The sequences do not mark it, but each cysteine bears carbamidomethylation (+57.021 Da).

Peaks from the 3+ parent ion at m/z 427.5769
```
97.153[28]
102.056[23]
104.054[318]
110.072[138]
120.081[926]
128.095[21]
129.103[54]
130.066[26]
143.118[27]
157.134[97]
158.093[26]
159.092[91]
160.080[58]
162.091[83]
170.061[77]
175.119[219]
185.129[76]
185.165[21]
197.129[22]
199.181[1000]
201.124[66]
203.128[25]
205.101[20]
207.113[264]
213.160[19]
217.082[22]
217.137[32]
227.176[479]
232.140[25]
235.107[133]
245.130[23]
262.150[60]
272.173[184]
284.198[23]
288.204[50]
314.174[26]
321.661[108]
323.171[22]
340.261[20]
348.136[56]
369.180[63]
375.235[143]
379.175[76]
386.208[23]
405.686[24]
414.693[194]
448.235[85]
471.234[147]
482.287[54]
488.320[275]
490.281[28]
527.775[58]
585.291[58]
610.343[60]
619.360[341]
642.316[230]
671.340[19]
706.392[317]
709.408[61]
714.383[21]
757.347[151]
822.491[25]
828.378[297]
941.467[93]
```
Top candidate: LLLLADGHCLR
Match confidence: 99%
Lower-ranked matches: none
Modified residues: only the fixed ones | Chemical formula: C56H97N17O15S | Precursor error: +1.4 ppm | Matched intensity: 46% | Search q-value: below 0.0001 | Protein: Transcriptional regulator, LysR family (Pden_0724, A1AZZ2) | Location: 195-205 | Protein's organism: Paracoccus denitrificans | Measured neutral mass: 1279.709 Da
Peaks accounted for: {"175.119": "y(1)", "288.204": "y(2)", "448.235": "y(3)", "585.291": "y(4)", "642.316": "y(5)", "321.661": "y(5)^2", "757.347": "y(6)", "379.175": "y(6)^2", "828.378": "y(7)", "414.693": "y(7)^2", "941.467": "y(8)", "471.234": "y(8)^2", "527.775": "y(9)^2", "227.176": "b(2)", "340.261": "b(3)", "158.093": "y(1)-NH3", "405.686": "y(7)-H2O^2", "199.181": "a(2)", "157.134": "int(LA-CO)", "185.129": "int(LA)", "110.072": "imm H"}

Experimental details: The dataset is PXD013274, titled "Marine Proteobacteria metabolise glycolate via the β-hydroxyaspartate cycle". Source organism: Paracoccus denitrificans PD1222. Sample details: strain: PD1222; material: cells; time: mid-exponential phase; extract: SDS lysate, tryptic peptides (SP3). Enzyme: trypsin. Measurements were performed with Q Exactive as the instrument.